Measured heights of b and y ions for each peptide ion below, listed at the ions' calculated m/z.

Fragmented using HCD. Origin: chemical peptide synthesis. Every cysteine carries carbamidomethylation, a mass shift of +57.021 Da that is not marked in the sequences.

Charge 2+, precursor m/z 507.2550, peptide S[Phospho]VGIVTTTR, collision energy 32
175.119 6 y1
267.074 8 b2
276.167 3 y2
289.169 2 y5^2
324.096 11 b3
345.711 1 y6^2
377.214 9 y3
437.180 1 b4
478.262 42 y4
577.330 100 y5
690.414 61 y6
747.436 79 y7
846.504 2 y8

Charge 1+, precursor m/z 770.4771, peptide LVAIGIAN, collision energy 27
213.160 18 b2
284.197 70 b3
374.203 17 y4
397.281 30 b4
454.302 100 b5
487.287 55 y5
558.325 28 y6
567.386 93 b6
638.424 39 b7

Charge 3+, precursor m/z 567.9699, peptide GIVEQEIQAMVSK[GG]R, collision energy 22
171.113 26 b2
175.119 2 y1
270.181 16 b3
302.182 3 y4^2
367.703 4 y5^2
399.224 6 b4
403.221 4 y6^2
417.257 4 y2
467.250 6 y7^2
504.289 23 y3
523.792 6 y8^2
527.282 2 b5
588.314 9 y9^2
603.357 22 y4
652.343 27 y10^2
656.325 5 b6
716.864 61 y11^2
734.398 13 y5
766.398 100 y12^2
769.409 4 b7
805.435 16 y6
897.468 3 b8
933.493 7 y7
968.505 7 b9
1046.578 2 y8
1099.545 2 b10

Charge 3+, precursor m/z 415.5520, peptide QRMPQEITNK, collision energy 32
143.087 3 b2^2
147.113 59 y1
208.607 16 b3^2
257.134 9 b4^2
261.156 76 y2
285.167 61 b2
321.163 9 b5^2
362.203 100 y3
416.207 85 b3
475.287 53 y4
513.260 77 b4
604.330 56 y5
641.319 20 b5
732.389 21 y6
770.361 23 b6
829.441 9 y7

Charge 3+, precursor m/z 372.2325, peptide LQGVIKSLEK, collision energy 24
147.113 16 y1
242.150 19 b2
276.155 7 y2
299.171 3 b3
302.687 3 y5^2
359.229 13 y6^2
389.239 4 y3
398.240 6 b4
408.763 4 y7^2
437.274 100 y8^2
476.271 29 y4
501.303 39 y9^2
604.366 25 y5
717.451 22 y6
816.519 3 y7
873.540 3 y8

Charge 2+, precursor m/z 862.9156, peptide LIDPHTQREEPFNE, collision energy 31
227.175 4 b2
262.103 13 y2
342.202 11 b3
506.225 31 y4
576.314 5 b5
610.307 12 b10^2
635.267 8 y5
643.792 23 y10^2
658.833 6 b11^2
692.318 100 y11^2
732.367 7 b12^2
749.831 11 y12^2
789.389 10 b13^2
806.374 3 y13^2
920.411 7 y7
1048.469 10 y8
1149.517 23 y9
1219.607 20 b10
1286.576 7 y10
1383.629 15 y11
1498.656 5 y12

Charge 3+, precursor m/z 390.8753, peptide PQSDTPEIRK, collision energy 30
147.113 19 y1
208.653 5 y3^2
226.119 50 b2
303.214 16 y2
313.151 19 b3
321.700 75 y5^2
372.224 16 y6^2
416.298 65 y3
428.178 62 b4
429.738 6 y7^2
473.254 5 y8^2
529.225 21 b5
537.283 7 y9^2
545.341 69 y4
642.393 100 y5
743.441 9 y6
858.468 7 y7
945.500 4 y8

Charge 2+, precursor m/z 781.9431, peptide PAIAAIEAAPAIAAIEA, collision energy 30
169.097 18 b2
282.181 28 b3
353.218 44 b4
403.219 4 y4
424.255 44 b5
474.256 2 y5
537.340 45 b6
666.382 32 b7
737.419 49 b8
755.430 11 y8
808.456 100 b9
826.467 2 y9
905.509 3 b10
976.546 56 b11
1089.630 19 b12
1160.667 48 b13

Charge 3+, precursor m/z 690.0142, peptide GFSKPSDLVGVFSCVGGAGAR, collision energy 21
175.119 5 y1
205.097 3 b2
246.156 5 y2
292.129 1 b3
303.178 17 y3
374.182 8 y8^2
374.215 4 y4
416.714 4 b8^2
417.698 17 y9^2
420.224 8 b4
431.236 28 y5
466.248 4 b9^2
488.258 100 y6
491.232 41 y10^2
494.759 29 b10^2
540.766 7 y11^2
544.293 44 b11^2
569.277 16 y12^2
587.326 42 y7
617.827 19 b12^2
618.811 7 y13^2
661.343 16 b13^2
675.353 3 y14^2
719.336 6 b7
732.867 3 y15^2
741.358 9 b14^2
747.357 43 y8
790.893 8 b15^2
819.403 5 b16^2
824.909 3 y17^2
832.420 19 b8
834.389 72 y9
847.914 2 b17^2
883.433 6 b18^2
911.943 2 b19^2
931.488 25 b9
932.473 12 y19^2
947.462 1 b20^2
981.457 62 y10
988.510 47 b10
1080.526 3 y11
1087.578 39 b11
1137.547 15 y12
1234.647 8 b12
1236.615 2 y13
1321.679 2 b13
1481.709 2 b14

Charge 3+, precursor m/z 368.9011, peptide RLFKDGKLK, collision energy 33
147.113 55 y1
223.160 14 y4^2
260.197 46 y2
270.192 100 b2
280.674 5 y5^2
330.695 29 b5^2
388.292 10 y3
417.261 95 b3
418.255 24 y7^2
423.253 38 b7^2
445.313 40 y4
479.795 9 b8^2
545.356 24 b4
560.340 57 y5
660.383 23 b5
688.435 6 y6
717.404 10 b6